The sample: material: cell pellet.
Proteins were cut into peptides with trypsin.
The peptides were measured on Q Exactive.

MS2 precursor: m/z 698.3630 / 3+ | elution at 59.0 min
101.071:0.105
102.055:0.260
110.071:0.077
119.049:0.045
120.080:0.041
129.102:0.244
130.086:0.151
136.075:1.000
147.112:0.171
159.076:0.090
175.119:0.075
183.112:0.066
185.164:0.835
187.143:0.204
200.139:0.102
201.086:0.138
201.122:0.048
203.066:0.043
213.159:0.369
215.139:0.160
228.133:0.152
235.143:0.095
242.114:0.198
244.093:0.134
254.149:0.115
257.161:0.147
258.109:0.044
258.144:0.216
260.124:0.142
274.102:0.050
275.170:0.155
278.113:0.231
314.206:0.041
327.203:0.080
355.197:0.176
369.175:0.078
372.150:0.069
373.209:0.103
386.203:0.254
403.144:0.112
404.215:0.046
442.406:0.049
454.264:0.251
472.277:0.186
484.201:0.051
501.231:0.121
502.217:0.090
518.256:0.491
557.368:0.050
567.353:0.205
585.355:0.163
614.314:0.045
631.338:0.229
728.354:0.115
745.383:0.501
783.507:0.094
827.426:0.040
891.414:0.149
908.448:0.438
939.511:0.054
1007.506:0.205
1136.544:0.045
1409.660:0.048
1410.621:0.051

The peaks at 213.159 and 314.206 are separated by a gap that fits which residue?
Peak-to-peak difference 101.047; matches threonine (T), residue mass 101.048.

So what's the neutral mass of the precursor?
(m/z − 1.00728) × 3 = 2092.067 Da.

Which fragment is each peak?
147.112 -> y1 +K; 275.170 -> y2 +Q; 404.215 -> y3 +E; 518.256 -> y4 +N; 631.338 -> y5 +I; 745.383 -> y6 +N; 908.448 -> y7 +Y; 1007.506 -> y8 +V; 1136.544 -> y9 +E; 1409.660 -> y12 +SDA; 213.159 -> b2 +VI; 314.206 -> b3 +T; 472.277 -> b5 +GT; 585.355 -> b6 +L; 129.102 -> y1-H2O; 130.086 -> y1-NH3; 257.161 -> y2-H2O; 258.144 -> y2-NH3; 386.203 -> y3-H2O; 501.231 -> y4-NH3; 614.314 -> y5-NH3; 728.354 -> y6-NH3; 891.414 -> y7-NH3; 454.264 -> b5-H2O; 567.353 -> b6-H2O; 939.511 -> b10-H2O; 185.164 -> a2; 557.368 -> a6; 159.076 -> int. TG; 187.143 -> int. IT-CO; 200.139 -> int. NI-CO; 201.086 -> int. AE; 203.066 -> int. SD; 215.139 -> int. IT; 228.133 -> int. NI; 242.114 -> int. TGT-H2O; 244.093 -> int. NE; 258.109 -> int. EQ; 260.124 -> int. TGT; 274.102 -> int. SDA; 278.113 -> int. YN; 372.150 -> int. NEQ; 373.209 -> int. ITGT; 403.144 -> int. SDAE; 101.071 -> Imm-Q; 102.055 -> Imm-E; 136.075 -> Imm-Y

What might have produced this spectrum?
VITGTLVSDAEVYNINEQK
Est. probability: 99%

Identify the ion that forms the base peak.
mz=136.075; ion=Imm-Y; description=the immonium ion of tyrosine